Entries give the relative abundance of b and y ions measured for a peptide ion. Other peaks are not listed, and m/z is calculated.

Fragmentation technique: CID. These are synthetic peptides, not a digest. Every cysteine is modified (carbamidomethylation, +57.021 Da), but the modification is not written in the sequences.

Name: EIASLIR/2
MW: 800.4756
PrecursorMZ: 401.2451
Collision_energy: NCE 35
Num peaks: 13
175.1190 842 y1
243.1339 104 b2
244.6632 21 y4(2+)
280.1818 305 y5(2+)
288.2030 999 y2
314.1711 45 b3
401.2031 84 b4
401.2871 84 y3
488.3191 606 y4
514.2871 12 b5
559.3562 513 y5
627.3712 13 b6
672.4403 6 y6

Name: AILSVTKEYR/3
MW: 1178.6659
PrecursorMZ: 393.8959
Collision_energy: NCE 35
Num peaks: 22
169.5948 2 y2(2+)
175.1190 12 y1
185.1284 999 b2
234.1161 4 y3(2+)
298.1635 110 y4(2+)
298.2125 110 b3
338.1823 125 y2
348.6874 48 y5(2+)
357.2314 55 b7(2+)
385.2445 86 b4
421.7527 24 b8(2+)
467.2249 78 y3
484.3130 19 b5
503.2844 19 b9(2+)
554.8217 292 y9(2+)
585.3607 9 b6
595.3198 9 y4
696.3675 12 y5
713.4556 2 b7
795.4359 2 y6
842.4982 1 b8
882.4680 1 y7

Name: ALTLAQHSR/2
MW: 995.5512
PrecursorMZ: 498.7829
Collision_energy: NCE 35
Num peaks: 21
175.1190 57 y1
185.1284 57 b2
262.1510 140 y2
264.1379 5 y4(2+)
286.1761 142 b3
299.6564 67 y5(2+)
356.1985 118 y6(2+)
368.2110 14 b7(2+)
399.2099 287 y3
399.2602 287 b4
406.7223 999 y7(2+)
411.7271 39 b8(2+)
463.2643 100 y8(2+)
470.2973 267 b5
527.2685 332 y4
598.3056 581 y5
598.3559 581 b6
711.3896 236 y6
735.4148 156 b7
812.4373 379 y7
822.4468 80 b8

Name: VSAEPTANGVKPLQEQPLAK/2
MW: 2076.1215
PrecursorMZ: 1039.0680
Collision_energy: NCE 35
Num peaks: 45
331.2340 8 y3
387.1874 42 b4
428.2867 216 y4
484.2402 11 b5
527.7800 16 b11(2+)
556.3453 59 y5
576.3064 11 b12(2+)
576.3428 11 y10(2+)
585.2878 9 b6
632.8484 10 b13(2+)
654.3877 13 y12(2+)
656.3250 48 b7
685.3879 34 y6
711.4092 34 y13(2+)
746.9277 37 y14(2+)
761.3990 26 b15(2+)
770.3679 39 b8
797.4516 28 y15(2+)
813.4465 65 y7
825.4283 16 b16(2+)
827.3893 40 b9
845.9780 789 y16(2+)
910.4993 129 y17(2+)
926.4578 215 b10
926.5306 215 y8
930.4967 66 b18(2+)
989.5338 79 y19(2+)
1023.5833 999 y9
1054.5527 17 b11
1151.6055 290 b12
1151.6783 290 y10
1250.7467 53 y11
1264.6896 79 b13
1307.7682 208 y12
1392.7482 35 b14
1421.8110 140 y13
1492.8481 55 y14
1521.7908 80 b15
1593.8959 26 y15
1649.8494 202 b16
1690.9486 92 y16
1746.9021 6 b17
1819.9912 3 y17
1859.9862 7 b18
1931.0233 11 b19

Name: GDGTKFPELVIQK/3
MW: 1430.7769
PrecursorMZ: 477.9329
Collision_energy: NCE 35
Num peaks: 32
147.1128 24 y1
173.0557 95 b2
230.0771 7 b3
230.1135 7 b5(2+)
244.1656 89 y4(2+)
275.1714 32 y2
300.7076 240 y5(2+)
303.6477 7 b6(2+)
331.1248 22 b4
352.1741 22 b7(2+)
365.2289 14 y6(2+)
388.2554 383 y3
413.7553 447 y7(2+)
416.6954 77 b8(2+)
459.2198 106 b5
487.2895 422 y8(2+)
487.3239 422 y4
522.7717 123 b10(2+)
551.3370 282 y9(2+)
579.3137 19 b11(2+)
600.4079 375 y5
606.2882 48 b6
630.3715 999 y11(2+)
643.3430 24 b12(2+)
687.8850 7 y12(2+)
703.3409 2 b7
729.4505 68 y6
826.5033 21 y7
832.3835 44 b8
945.4677 20 b9
973.5717 1 y8
1044.5360 5 b10

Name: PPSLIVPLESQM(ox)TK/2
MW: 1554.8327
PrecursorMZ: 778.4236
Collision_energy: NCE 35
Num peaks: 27
248.1605 12 y2
282.1448 40 b3
395.1959 176 y3
395.2289 176 b4
426.7102 3 y7(2+)
475.2366 15 y8(2+)
508.3130 315 b5
523.2545 6 y4
607.3813 562 b6
610.2865 136 y5
681.3708 2 y12(2+)
704.4341 39 b7
729.8973 83 y13(2+)
739.3291 41 y6
817.5182 26 b8
852.4131 20 y7
946.5608 112 b9
949.4659 999 y8
1033.5928 14 b10
1048.5343 357 y9
1161.6184 146 y10
1161.6514 146 b11
1274.7024 28 y11
1308.6868 26 b12
1361.7345 40 y12
1409.7345 19 b13
1458.7872 17 y13

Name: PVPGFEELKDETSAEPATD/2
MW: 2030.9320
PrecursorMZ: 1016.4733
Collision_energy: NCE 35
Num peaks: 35
403.1823 265 y4
498.2711 20 b5
499.2713 1 b9(2+)
532.2249 47 y5
603.2620 18 y6
621.3060 4 b11(2+)
627.3137 16 b6
671.8299 2 b12(2+)
690.2941 35 y7
703.3201 7 y13(2+)
715.3459 1 b13(2+)
756.3563 53 b7
767.8414 2 y14(2+)
791.3417 30 y8
815.3857 47 b15(2+)
863.9122 36 b16(2+)
869.4404 68 b8
899.4307 78 b17(2+)
918.4127 999 y17(2+)
920.3843 34 y9
949.9545 123 b18(2+)
967.9469 45 y18(2+)
997.5353 61 b9
1035.4113 9 y10
1112.5623 49 b10
1163.5062 74 y11
1241.6049 40 b11
1276.5903 41 y12
1342.6525 81 b12
1405.6329 38 y13
1429.6846 42 b13
1500.7217 109 b14
1629.7643 607 b15
1681.7439 9 y15
1835.8181 47 y17

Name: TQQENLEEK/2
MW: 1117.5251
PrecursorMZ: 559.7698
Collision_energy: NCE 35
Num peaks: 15
230.1135 190 b2
276.1554 287 y2
358.1721 83 b3
381.1874 37 y6(2+)
405.1980 141 y3
487.2147 171 b4
518.2820 66 y4
601.2576 66 b5
632.3250 67 y5
714.3417 370 b6
761.3676 208 y6
843.3843 999 b7
889.4261 564 y7
972.4269 647 b8
1017.4847 17 y8

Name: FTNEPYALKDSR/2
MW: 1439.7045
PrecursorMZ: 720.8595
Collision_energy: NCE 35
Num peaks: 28
249.1234 25 b2
262.1510 406 y2
345.2007 50 y6(2+)
363.1663 36 b3
377.1779 60 y3
426.7323 8 y7(2+)
475.2587 153 y8(2+)
492.2089 126 b4
505.2729 102 y4
539.7800 15 y9(2+)
589.2617 14 b5
590.2877 24 b10(2+)
596.8015 223 y10(2+)
618.3569 98 y5
633.8037 3 b11(2+)
647.3253 111 y11(2+)
689.3940 107 y6
752.3250 9 b6
823.3621 31 b7
852.4574 67 y7
936.4462 55 b8
949.5101 999 y8
1064.5411 18 b9
1078.5527 98 y9
1179.5681 804 b10
1192.5957 87 y10
1266.6001 10 b11
1293.6433 11 y11

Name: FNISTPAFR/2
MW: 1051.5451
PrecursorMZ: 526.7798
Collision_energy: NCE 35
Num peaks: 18
175.1190 11 y1
262.1186 535 b2
296.1661 3 y5(2+)
322.1874 20 y2
375.2027 248 b3
393.2245 9 y3
396.2242 22 y7(2+)
453.2456 19 y8(2+)
462.2347 188 b4
490.2773 999 y4
563.2824 276 b5
591.3250 421 y5
660.3351 16 b6
678.3569 713 y6
731.3723 8 b7
791.4410 450 y7
878.4407 8 b8
905.4839 17 y8

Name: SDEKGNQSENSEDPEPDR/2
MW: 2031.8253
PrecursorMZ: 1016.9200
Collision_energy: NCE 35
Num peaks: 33
332.1089 7 b3
387.1987 127 y3
460.2038 4 b4
488.2043 6 b9(2+)
516.2413 12 y4
517.2253 11 b5
613.2940 999 y5
631.2682 23 b6
701.7895 13 y12(2+)
728.3210 46 y6
759.3030 15 b14(2+)
759.3268 15 b7
846.3588 9 b8
851.3691 56 y15(2+)
857.3635 7 y7
872.3506 4 b16(2+)
915.8904 446 y16(2+)
944.3956 70 y8
973.4039 28 y17(2+)
975.4014 38 b9
1058.4385 67 y9
1089.4443 32 b10
1176.4763 5 b11
1187.4811 42 y10
1274.5132 103 y11
1305.5189 39 b12
1402.5717 58 y12
1420.5459 883 b13
1516.6146 28 y13
1517.5986 17 b14
1573.6361 80 y14
1646.6412 61 b15
1858.7209 35 b17